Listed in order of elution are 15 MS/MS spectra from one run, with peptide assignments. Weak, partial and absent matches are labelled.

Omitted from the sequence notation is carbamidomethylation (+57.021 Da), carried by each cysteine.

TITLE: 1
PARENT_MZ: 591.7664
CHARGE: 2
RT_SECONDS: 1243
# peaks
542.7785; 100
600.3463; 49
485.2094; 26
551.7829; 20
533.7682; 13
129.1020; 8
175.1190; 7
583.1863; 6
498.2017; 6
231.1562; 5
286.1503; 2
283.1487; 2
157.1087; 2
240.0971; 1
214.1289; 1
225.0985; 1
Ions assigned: 542.78 (precursor-H3PO4++); 600.35 (y5); 485.21 (y8++); 175.12 (y1); 583.19 (b5); 286.15 (y2-NH3); 283.15 (b3-H3PO4); 157.11 (y1-H2O); 214.13 (b2)
Best candidate: RGS[Phospho]SDPTVQR
Conf.: likely
Competing matches: RGSS[Phospho]DPTVQR - unlikely
The fragments leave the site open.
From protein: Protein CLEC16A (CLEC16A, Q2KHT3) | Measured neutral mass: 1181.518 Da

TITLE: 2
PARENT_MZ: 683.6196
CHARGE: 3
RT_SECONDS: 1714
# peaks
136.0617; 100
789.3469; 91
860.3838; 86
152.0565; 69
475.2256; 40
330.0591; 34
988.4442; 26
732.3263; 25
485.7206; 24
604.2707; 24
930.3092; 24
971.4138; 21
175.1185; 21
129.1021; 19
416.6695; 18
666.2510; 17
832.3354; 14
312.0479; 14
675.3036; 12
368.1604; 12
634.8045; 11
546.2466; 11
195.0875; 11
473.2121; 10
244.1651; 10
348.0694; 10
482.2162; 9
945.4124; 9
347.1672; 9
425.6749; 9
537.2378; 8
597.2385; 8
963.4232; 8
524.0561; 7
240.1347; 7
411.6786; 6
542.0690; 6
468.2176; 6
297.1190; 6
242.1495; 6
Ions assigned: 789.35 (y9); 860.38 (y10); 475.23 (y5); 988.44 (y11); 732.33 (y8); 485.72 (y11-H2O++); 604.27 (y6); 930.31 (b9-H2O); 971.41 (y11-NH3); 175.12 (y1); 675.30 (y7); 546.25 (b11-H3PO4++); 195.09 (b2); 482.22 (b10-H3PO4++); 347.17 (y3); 425.67 (b9-H3PO4++); 597.24 (b6); 963.42 (b10-H3PO4); 242.15 (internal-LQ)
Best candidate: GHNSSNS[Phospho]PSLQAGGAEGAGDR
Conf.: probable
Competing matches: n/a
From protein: Isoform 6 of Ankyrin repeat and KH domain-containing protein 1 (ANKHD1, Q8IWZ3-6) | Measured neutral mass: 2047.837 Da

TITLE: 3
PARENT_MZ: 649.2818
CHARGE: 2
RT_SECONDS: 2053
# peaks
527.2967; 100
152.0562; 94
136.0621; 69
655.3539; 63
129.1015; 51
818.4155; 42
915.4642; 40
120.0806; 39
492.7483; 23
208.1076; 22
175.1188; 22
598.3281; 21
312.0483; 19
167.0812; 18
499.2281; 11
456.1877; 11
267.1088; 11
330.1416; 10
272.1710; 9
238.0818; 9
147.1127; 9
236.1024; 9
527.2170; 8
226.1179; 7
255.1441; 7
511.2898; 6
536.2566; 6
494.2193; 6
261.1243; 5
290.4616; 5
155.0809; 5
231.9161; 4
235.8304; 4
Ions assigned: 527.30 (y5); 655.35 (y7); 818.42 (y8); 915.46 (y9); 492.75 (y10-H3PO4++); 175.12 (y1); 598.33 (y6); 272.17 (y2); 226.12 (internal-GAP); 255.14 (y2-NH3); 536.26 (y11-H3PO4++); 261.12 (internal-PY); 155.08 (internal-PG)
Best candidate: GASS[Phospho]PYGAPGTPR
Conf.: confident
Competing matches: n/a
From protein: Telomere-associated protein RIF1 (RIF1, Q5UIP0) | Measured neutral mass: 1296.549 Da

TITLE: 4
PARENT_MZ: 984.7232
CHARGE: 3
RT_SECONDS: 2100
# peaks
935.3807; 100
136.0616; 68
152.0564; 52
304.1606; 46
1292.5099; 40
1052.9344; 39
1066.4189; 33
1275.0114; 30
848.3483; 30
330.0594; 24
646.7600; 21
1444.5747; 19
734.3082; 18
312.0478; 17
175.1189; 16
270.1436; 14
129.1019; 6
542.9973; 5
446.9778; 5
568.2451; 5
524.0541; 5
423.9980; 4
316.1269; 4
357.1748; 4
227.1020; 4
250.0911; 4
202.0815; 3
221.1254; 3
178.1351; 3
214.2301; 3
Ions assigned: 935.38 (y8); 304.16 (y2); 1292.51 (y11); 1066.42 (y9); 848.35 (y7); 646.76 (y11++); 734.31 (y6); 175.12 (y1); 270.14 (b3-H2O); 316.13 (internal-SNN); 357.17 (b4-H2O); 227.10 (internal-PE); 202.08 (internal-SN)
Best candidate: SSLSNNECGSLDKTS[Phospho]PEMSNSNNDER
Conf.: possible
Competing matches: SSLSNNECGS[Phospho]LDKTSPEMSNSNNDER - unlikely; SS[Phospho]LSNNECGSLDKTSPEMSNSNNDER - unlikely; S[Phospho]SLSNNECGSLDKTSPEMSNSNNDER - unlikely
The fragments leave the site open.
Measured neutral mass: 2951.148 Da

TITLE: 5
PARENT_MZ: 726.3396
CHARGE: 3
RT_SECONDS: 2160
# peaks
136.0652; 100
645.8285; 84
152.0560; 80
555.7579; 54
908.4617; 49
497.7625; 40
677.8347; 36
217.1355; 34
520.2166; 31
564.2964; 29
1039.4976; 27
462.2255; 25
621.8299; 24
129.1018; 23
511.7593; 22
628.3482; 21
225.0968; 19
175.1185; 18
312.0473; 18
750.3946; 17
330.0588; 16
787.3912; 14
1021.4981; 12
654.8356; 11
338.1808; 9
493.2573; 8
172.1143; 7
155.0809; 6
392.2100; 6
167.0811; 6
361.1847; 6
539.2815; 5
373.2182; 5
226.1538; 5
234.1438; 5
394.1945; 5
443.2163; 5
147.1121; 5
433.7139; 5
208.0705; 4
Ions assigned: 908.46 (y10); 520.22 (b10++); 564.30 (y6); 1039.50 (y11); 129.10 (y1-H2O); 225.10 (b2); 750.39 (y8); 1021.50 (y11-H2O); 338.18 (b3); 493.26 (y5); 392.21 (y4); 234.14 (y2); 394.19 (b8-H3PO4++); 147.11 (y1)
Best candidate: SHLVHGSS[Phospho]PGVMGTSVATSASK
Conf.: likely
Competing matches: SHLVHGS[Phospho]SPGVMGTSVATSASK - unlikely
The fragments leave the site open.
From protein: Nuclear pore complex protein Nup214 (NUP214, P35658) | Measured neutral mass: 2175.997 Da

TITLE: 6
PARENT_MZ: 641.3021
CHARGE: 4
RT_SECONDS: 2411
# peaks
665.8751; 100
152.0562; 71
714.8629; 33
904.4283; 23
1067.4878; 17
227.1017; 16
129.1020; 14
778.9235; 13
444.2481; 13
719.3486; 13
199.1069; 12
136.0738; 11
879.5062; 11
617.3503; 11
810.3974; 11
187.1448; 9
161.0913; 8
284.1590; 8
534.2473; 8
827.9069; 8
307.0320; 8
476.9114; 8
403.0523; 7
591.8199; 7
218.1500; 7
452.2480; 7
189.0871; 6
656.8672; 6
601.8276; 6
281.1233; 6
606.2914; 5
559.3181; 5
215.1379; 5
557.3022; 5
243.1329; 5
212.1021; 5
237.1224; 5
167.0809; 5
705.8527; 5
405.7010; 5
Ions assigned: 665.88 (y12-H3PO4++); 714.86 (y12++); 227.10 (internal-PE); 129.10 (y1-H2O); 778.92 (y14-H3PO4++); 444.25 (y4); 199.11 (internal-PE-CO); 879.51 (y8-H3PO4); 617.35 (y11-H3PO4++); 810.40 (b8-H3PO4); 161.09 (a2); 284.16 (b3-H2O); 827.91 (y14++); 476.91 (y12+++); 218.15 (y2); 452.25 (internal-PPEK); 189.09 (b2); 215.14 (internal-LE-CO); 243.13 (internal-LE); 212.10 (internal-PN); 705.85 (y12-H2O++)
Best candidate: TSLEVS[Phospho]PNPEPPEKPVRT[Phospho]PEAK
Conf.: probable
Competing matches: n/a
From protein: Bridging integrator 2 (BIN2, Q9UBW5) | Measured neutral mass: 2561.179 Da

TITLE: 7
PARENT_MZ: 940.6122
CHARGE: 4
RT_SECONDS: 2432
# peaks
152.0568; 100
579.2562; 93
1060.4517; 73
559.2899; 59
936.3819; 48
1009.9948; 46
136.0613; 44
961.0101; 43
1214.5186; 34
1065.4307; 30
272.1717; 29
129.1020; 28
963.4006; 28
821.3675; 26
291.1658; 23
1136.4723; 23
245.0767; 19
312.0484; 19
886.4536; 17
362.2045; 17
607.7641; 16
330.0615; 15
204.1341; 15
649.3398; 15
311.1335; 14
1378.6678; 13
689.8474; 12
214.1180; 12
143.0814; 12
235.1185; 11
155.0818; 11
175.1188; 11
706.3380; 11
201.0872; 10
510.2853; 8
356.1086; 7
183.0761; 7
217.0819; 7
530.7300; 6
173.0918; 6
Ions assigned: 936.38 (y9); 1065.43 (y10); 129.10 (y1-H2O); 821.37 (y8); 291.17 (y3); 1136.47 (y11); 362.20 (y4); 204.13 (y2); 706.34 (y7); 510.29 (b4); 173.09 (y4-NH3++)
Best candidate: FKPHPS[Phospho]NMM[Oxidation]S[Phospho]KLSSEDEEEDEAEDDQSEASGK
Conf.: unlikely
Competing matches: FKPHPS[Phospho]NM[Oxidation]MS[Phospho]KLSSEDEEEDEAEDDQSEASGK - unlikely; FKPHPS[Phospho]NM[Oxidation]MSKLS[Phospho]SEDEEEDEAEDDQSEASGK - unlikely; FKPHPSNM[Oxidation]MS[Phospho]KLS[Phospho]SEDEEEDEAEDDQSEASGK - unlikely
The fragments leave the site open.
Measured neutral mass: 3758.420 Da

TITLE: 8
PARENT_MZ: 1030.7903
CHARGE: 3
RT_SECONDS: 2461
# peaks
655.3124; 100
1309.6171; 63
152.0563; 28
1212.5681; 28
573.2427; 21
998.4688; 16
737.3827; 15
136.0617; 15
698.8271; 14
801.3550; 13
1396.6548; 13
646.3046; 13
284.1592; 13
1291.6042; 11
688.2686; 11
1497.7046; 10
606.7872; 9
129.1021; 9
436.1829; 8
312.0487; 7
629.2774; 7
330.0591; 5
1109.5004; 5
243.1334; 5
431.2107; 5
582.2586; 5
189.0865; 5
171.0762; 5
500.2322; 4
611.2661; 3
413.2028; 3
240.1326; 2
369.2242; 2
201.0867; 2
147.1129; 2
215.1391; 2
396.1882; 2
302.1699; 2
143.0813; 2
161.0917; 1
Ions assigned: 655.31 (y11++); 1309.62 (y11); 1212.57 (y10); 573.24 (y4); 998.47 (b10-H3PO4); 698.83 (y12++); 801.36 (y6); 1396.65 (y12); 646.30 (y11-H2O++); 284.16 (b3-H2O); 1291.60 (y11-H2O); 688.27 (y5); 1497.70 (y13); 606.79 (y10++); 129.10 (y1-H2O); 436.18 (y3); 629.28 (b6-H2O); 1109.50 (y21-H3PO4++); 243.13 (internal-LE); 431.21 (b4); 189.09 (b2); 171.08 (b2-H2O); 500.23 (b5-H2O); 413.20 (b4-H2O); 201.09 (internal-EA); 147.11 (y1); 215.14 (internal-TL); 396.19 (internal-PPSN); 302.17 (b3); 143.08 (internal-AA); 161.09 (a2)
Best candidate: STLESEKPGS[Phospho]PEAAETSPPSNIIDHCEK
Conf.: probable
Competing matches: n/a
From protein: Remodeling and spacing factor 1 (RSF1, Q96T23) | Measured neutral mass: 3089.349 Da

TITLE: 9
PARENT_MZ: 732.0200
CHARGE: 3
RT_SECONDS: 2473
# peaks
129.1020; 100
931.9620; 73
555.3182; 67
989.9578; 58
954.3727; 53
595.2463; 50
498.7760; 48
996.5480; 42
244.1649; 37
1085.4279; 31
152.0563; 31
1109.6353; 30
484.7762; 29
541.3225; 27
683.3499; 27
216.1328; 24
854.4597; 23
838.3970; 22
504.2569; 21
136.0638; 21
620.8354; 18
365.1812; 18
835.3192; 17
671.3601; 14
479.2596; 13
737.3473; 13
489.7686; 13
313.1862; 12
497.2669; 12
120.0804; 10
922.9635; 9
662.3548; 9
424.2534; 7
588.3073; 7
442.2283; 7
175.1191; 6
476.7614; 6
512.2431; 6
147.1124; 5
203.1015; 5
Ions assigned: 129.10 (y1-H2O); 555.32 (b10++); 989.96 (y17++); 954.37 (y8); 595.25 (y5); 498.78 (b9++); 996.55 (b9); 244.16 (y2); 1085.43 (y9); 1109.64 (b10); 216.13 (b2); 620.84 (b11++); 835.32 (y7-H2O); 671.36 (b12++); 489.77 (b9-H2O++); 313.19 (y3-H3PO4); 497.27 (y5-H3PO4); 662.35 (b12-H2O++); 588.31 (b5); 442.23 (b8++); 147.11 (y1)
Best candidate: SKSERPPTILMTEEPSS[Phospho]PK
Conf.: probable
Competing matches: n/a
From protein: F-actin-uncapping protein LRRC16A (CARMIL1, Q5VZK9) | Measured neutral mass: 2193.038 Da

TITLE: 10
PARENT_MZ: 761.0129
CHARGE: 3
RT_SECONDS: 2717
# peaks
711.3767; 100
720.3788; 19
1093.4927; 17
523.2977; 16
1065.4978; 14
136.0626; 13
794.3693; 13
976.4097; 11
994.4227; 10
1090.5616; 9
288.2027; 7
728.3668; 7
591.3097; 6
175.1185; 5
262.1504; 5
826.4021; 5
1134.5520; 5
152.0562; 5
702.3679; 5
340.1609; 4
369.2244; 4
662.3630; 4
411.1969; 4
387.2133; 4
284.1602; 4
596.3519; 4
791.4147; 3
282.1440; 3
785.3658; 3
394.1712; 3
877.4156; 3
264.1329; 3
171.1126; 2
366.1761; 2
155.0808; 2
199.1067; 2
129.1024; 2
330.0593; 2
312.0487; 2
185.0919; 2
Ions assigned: 720.38 (y8-H3PO4); 1093.49 (b8); 523.30 (y5); 1065.50 (a8); 976.41 (b7-H2O); 994.42 (b7); 1090.56 (y12-H3PO4); 175.12 (y1); 262.15 (y5++); 369.22 (y3); 791.41 (y9-H3PO4)
Best candidate: RYWEEETVPTTAGAS[Phospho]PGPPR
Conf.: probable
Competing matches: n/a
From protein: WD repeat-containing protein 46 (WDR46, O15213) | Measured neutral mass: 2280.017 Da

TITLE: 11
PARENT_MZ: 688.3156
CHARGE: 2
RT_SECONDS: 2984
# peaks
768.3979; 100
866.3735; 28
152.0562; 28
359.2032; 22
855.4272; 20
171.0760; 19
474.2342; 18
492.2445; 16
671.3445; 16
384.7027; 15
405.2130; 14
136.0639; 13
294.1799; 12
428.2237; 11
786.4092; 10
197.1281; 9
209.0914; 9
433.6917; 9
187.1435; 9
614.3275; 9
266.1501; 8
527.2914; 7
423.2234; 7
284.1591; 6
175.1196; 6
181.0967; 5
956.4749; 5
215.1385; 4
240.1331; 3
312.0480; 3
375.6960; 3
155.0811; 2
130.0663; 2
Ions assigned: 768.40 (y8-H3PO4); 866.37 (y8); 359.20 (y3); 855.43 (y9-H3PO4); 492.24 (b5-H2O); 671.34 (y7-H3PO4); 384.70 (y8-H3PO4++); 405.21 (b4-H2O); 294.18 (a3); 428.22 (y4-H3PO4); 197.13 (internal-LT-H2O); 209.09 (b2); 433.69 (y8++); 187.14 (internal-LT-CO); 614.33 (y6-H3PO4); 527.29 (y5-H3PO4); 423.22 (b4); 175.12 (y1); 181.10 (a2); 956.47 (y10-H3PO4); 215.14 (internal-LT); 155.08 (internal-PG)
Best candidate: [Gln->pyro-Glu]-QPLTSPGSVS[Phospho]PSR
Conf.: confident
Competing matches: n/a
From protein: Dematin (DMTN, Q08495) | Measured neutral mass: 1374.617 Da

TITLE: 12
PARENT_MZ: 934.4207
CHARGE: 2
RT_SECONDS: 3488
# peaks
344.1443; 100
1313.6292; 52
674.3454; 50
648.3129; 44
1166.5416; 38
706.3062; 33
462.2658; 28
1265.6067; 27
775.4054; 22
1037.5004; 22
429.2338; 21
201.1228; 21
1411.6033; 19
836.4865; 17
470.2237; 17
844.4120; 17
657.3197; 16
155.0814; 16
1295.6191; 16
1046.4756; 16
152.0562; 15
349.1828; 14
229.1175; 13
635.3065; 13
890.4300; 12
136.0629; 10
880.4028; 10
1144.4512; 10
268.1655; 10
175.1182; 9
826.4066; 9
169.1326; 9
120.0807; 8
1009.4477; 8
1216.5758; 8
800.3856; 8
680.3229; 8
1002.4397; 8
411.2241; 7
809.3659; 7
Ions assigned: 344.14 (b3); 1313.63 (y13-H3PO4); 674.35 (y6); 706.31 (y13++); 462.27 (y4); 201.12 (a2); 1411.60 (y13); 470.22 (internal-PGLSD); 844.41 (y8-H3PO4); 657.32 (y6-NH3); 155.08 (internal-PG); 1046.48 (y10-H3PO4); 349.18 (y3); 229.12 (b2); 1144.45 (y10); 268.17 (internal-IPG); 175.12 (y1); 1216.58 (y12-H3PO4)
Best candidate: IDDIPGLSDTS[Phospho]PDLSSR
Conf.: probable
Competing matches: IDDIPGLSDT[Phospho]SPDLSSR - unlikely
The fragments leave the site open.
From protein: Solute carrier family 12 member 6 (SLC12A6, Q9UHW9) | Measured neutral mass: 1866.827 Da

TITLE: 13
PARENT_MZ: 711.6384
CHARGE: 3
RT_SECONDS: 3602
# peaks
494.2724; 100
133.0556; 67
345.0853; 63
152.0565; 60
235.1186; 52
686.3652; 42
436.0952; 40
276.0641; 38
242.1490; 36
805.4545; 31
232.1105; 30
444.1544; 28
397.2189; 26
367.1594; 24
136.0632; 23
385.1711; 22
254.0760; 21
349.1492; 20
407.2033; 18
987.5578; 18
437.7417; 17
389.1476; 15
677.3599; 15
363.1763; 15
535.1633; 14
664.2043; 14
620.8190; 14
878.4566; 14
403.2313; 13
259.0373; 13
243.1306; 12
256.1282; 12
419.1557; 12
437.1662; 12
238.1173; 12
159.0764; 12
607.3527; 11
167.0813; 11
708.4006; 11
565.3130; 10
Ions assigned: 494.27 (y4); 686.37 (y13-H3PO4++); 436.10 (b3); 276.06 (b2); 242.15 (y2-H2O); 805.45 (y7); 397.22 (y3); 385.17 (internal-EPGT); 987.56 (y9-H3PO4); 437.74 (y8-H3PO4++); 389.15 (internal-CVE); 363.18 (internal-PHQ); 535.16 (b4); 664.20 (b5); 403.23 (y7++); 243.13 (y2-NH3); 256.13 (internal-PGT); 238.12 (internal-PGT-H2O); 607.35 (y5); 708.40 (y6)
Best candidate: DCCVEPGTELS[Phospho]PTLPHQL
Conf.: confident
Competing matches: n/a
From protein: Calcium/calmodulin-dependent protein kinase type 1 (CAMK1, Q14012) | Measured neutral mass: 2131.893 Da

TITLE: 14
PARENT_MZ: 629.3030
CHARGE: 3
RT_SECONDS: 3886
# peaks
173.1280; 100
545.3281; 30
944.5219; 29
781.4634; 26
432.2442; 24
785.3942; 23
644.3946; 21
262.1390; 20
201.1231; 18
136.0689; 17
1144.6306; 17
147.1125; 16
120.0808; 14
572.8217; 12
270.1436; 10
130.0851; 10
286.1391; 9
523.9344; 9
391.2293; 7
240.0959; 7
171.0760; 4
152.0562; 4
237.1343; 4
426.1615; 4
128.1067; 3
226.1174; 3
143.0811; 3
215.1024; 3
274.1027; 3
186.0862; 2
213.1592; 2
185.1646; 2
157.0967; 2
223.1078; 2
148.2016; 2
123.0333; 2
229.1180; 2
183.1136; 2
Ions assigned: 173.13 (a2); 545.33 (y5); 944.52 (y8); 781.46 (y7); 432.24 (y4); 644.39 (y6); 262.14 (y2); 201.12 (b2); 1144.63 (y10); 147.11 (y1); 572.82 (y10++); 270.14 (b3-H3PO4); 130.09 (y1-NH3); 286.14 (internal-GLD); 391.23 (y7++); 237.13 (internal-HV); 274.10 (internal-SGE); 213.16 (internal-VL); 185.16 (internal-VL-CO); 229.12 (internal-LD); 183.11 (b2-H2O)
Best candidate: SLS[Phospho]TSGESLYHVLGLDK
Conf.: possible
Competing matches: SLSTS[Phospho]GESLYHVLGLDK - unlikely; SLST[Phospho]SGESLYHVLGLDK - unlikely; S[Phospho]LSTSGESLYHVLGLDK - unlikely
The fragments leave the site open.
From protein: DnaJ homolog subfamily C member 5 (DNAJC5, Q9H3Z4) | Measured neutral mass: 1884.887 Da

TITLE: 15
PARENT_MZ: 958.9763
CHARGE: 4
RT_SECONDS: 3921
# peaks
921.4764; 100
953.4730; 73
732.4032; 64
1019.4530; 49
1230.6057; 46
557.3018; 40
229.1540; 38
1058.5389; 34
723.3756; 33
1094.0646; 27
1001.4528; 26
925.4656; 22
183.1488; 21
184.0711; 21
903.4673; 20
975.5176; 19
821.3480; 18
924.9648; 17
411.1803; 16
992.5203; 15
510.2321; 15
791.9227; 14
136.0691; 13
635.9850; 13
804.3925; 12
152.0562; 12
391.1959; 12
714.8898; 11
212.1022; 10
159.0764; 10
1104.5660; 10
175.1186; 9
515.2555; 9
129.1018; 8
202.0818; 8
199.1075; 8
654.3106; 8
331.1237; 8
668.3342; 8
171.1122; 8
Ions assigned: 921.48 (y9-H3PO4); 953.47 (b18++); 1019.45 (y9); 1230.61 (b24++); 557.30 (y5); 1058.54 (b20++); 723.38 (y7-H3PO4); 1094.06 (b21++); 1001.45 (y9-H2O); 925.47 (b17++ isotope); 183.15 (a2); 821.35 (y7); 924.96 (b17++); 411.18 (y7++); 992.52 (y10-H3PO4); 510.23 (y9++); 804.39 (b15++); 159.08 (internal-AS); 1104.57 (y22-H2O++); 175.12 (y1); 199.11 (internal-PT); 171.11 (internal-LG)
Best candidate: LPPDSLGSFQQQHTALQGPLASADLGLAPTPS[Phospho]PGLDR
Conf.: probable
Competing matches: n/a
From protein: Zinc finger protein ZFPM1 (ZFPM1, Q8IX07) | Measured neutral mass: 3831.876 Da

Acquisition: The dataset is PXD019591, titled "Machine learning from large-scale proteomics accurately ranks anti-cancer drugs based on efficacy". The sample derives from Homo sapiens. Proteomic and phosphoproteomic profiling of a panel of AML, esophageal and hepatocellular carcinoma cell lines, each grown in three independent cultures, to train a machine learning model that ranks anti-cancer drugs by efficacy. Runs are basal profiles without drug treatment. Conditions of this sample: material: cancer cell line. For digestion, trypsin was used. MS instrument: Q Exactive Plus.